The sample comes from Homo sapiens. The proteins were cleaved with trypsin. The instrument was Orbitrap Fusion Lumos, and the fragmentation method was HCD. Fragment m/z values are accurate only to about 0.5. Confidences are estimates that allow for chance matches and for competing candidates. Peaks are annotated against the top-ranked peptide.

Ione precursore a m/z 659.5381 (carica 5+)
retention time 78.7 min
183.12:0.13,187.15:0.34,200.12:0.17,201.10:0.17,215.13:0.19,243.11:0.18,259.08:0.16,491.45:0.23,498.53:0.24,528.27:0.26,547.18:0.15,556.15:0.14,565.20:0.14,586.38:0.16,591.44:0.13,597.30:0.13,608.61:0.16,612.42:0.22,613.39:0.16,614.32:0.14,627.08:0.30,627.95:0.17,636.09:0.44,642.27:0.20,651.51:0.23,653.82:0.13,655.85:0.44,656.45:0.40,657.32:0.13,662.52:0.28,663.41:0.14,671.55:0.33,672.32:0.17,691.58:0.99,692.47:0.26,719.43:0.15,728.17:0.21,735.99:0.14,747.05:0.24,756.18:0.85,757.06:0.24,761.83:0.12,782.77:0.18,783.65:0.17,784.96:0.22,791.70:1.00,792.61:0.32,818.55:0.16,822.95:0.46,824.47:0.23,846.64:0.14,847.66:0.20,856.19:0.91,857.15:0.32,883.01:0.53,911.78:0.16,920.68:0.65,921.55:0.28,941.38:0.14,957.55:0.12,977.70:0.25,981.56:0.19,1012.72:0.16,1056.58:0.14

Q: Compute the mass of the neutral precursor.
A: 3292.654 Da, calculated as (m/z − 1.00728) × 5.

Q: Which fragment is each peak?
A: 586.38 y5; 981.56 y8; 491.45 y8²⁺; 612.42 y10²⁺; 691.58 y12²⁺; 756.18 y13²⁺; 791.70 y14²⁺; 856.19 y15²⁺; 920.68 y16²⁺; 1012.72 y18²⁺; 636.09 b11²⁺; 671.55 b12²⁺; 728.17 b13²⁺; 597.30 b5-NH3; 941.38 b8-NH3; 200.12 a2

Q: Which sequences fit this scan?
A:
1) QVEQEKSELQAALEEAEASLEHEEGKILR | very strong

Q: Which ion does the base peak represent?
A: That peak, m/z 791.70, is y14²⁺: the last 14 residues (AEASLEHEEGKILR), charge 2+.

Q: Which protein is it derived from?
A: Myosin-1 (MYH1, P12882), residues 1536 to 1564.